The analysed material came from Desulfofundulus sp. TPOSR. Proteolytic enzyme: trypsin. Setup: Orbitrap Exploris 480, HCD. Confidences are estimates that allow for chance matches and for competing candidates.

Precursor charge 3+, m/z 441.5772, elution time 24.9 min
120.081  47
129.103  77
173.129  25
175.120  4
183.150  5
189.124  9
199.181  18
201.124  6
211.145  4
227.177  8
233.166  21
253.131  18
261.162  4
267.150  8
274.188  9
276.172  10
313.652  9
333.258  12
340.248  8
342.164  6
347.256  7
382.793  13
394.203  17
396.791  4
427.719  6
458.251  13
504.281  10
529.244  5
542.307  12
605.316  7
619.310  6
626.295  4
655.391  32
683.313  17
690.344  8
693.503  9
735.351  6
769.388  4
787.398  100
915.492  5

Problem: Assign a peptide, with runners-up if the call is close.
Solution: LFFKPADTEVR (0.99)

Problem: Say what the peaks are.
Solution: 120.08 -> Imm-F, 175.12 -> y1, 233.17 -> a2, 261.16 -> b2, 274.19 -> y2, 276.17 -> internal FK, 394.20 -> y7^2, 458.25 -> y8^2, 504.28 -> y4, 605.32 -> y10^2, 619.31 -> y5, 690.34 -> y6, 769.39 -> y7-H2O, 787.40 -> y7, 915.49 -> y8

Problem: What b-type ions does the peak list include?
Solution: b2.